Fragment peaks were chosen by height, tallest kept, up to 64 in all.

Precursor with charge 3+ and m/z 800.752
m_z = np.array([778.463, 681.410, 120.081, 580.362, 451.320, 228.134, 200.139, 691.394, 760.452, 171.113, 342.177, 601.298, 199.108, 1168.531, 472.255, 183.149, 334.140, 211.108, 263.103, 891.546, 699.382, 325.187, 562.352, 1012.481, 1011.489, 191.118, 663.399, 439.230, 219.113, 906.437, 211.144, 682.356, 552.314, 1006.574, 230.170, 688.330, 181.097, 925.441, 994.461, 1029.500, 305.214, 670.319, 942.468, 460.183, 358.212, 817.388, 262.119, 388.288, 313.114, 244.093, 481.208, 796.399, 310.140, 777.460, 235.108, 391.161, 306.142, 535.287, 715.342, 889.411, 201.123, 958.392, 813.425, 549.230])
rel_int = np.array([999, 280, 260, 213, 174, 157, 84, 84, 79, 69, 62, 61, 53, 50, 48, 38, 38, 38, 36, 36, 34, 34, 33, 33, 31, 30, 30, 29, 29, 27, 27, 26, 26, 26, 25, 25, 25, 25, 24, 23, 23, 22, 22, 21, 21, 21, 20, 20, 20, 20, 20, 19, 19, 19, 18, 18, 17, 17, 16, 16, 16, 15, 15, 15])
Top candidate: NLNPIFNESFAFDIPTEK(+304.21)
Confidence in the match: 0.99
Lower-ranked matches: -
Modified residues: a TMTpro tag on K18; Chemical formula: C105[13C]7H167N23[15N]2O33; Calculated monoisotopic mass: 2399.2334 Da; Backbone bonds with an ion: 14 of 17; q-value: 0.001; Protein: Synaptotagmin-7 (Syt7, Q62747); Organism: Rattus norvegicus; Stretches of unproven order: N1-L2, F10-F12
Annotation: 778.463 y4; 681.410 y3; 120.081 Imm-F; 580.362 y2; 451.320 y1; 228.134 b2; 200.139 a2; 760.452 y4-H2O; 171.113 internal PT-CO; 342.177 b3; 601.298 internal PIFNE; 199.108 internal PT; 472.255 internal NPIF; 183.149 internal PI-CO; 334.140 internal AFD; 211.108 b2-NH3; 263.103 internal FD; 891.546 y5; 699.382 b6; 325.187 internal LNP; 562.352 y2-H2O; 1012.481 b9-NH3; 1011.489 b9-H2O; 191.118 internal FA-CO; 663.399 y3-H2O; 439.230 b4; 219.113 internal FA; 211.144 internal PI; 682.356 b6-NH3; 552.314 b5; 1006.574 y6; 688.330 internal PIFNES; 181.097 internal PT-H2O; 925.441 b8-NH3; 1029.500 b9; 305.214 intact tag; 942.468 b8; 358.212 internal PIF; 262.119 internal FN; 244.093 internal NE; 481.208 internal FAFD; 796.399 b7-NH3; 235.108 internal SF; 391.161 internal FNE; 535.287 b5-NH3; 813.425 b7

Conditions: Taxon: Rattus norvegicus. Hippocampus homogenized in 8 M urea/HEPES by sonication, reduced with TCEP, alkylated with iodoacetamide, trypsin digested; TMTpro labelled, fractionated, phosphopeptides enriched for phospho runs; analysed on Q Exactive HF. Conditions of this sample: material: hippocampus; time: young adult (8 weeks old at start); tmt mix: ethanol gavage and water gavage rats; fraction: 24. The digestion used trypsin. Instrument: Q Exactive HF.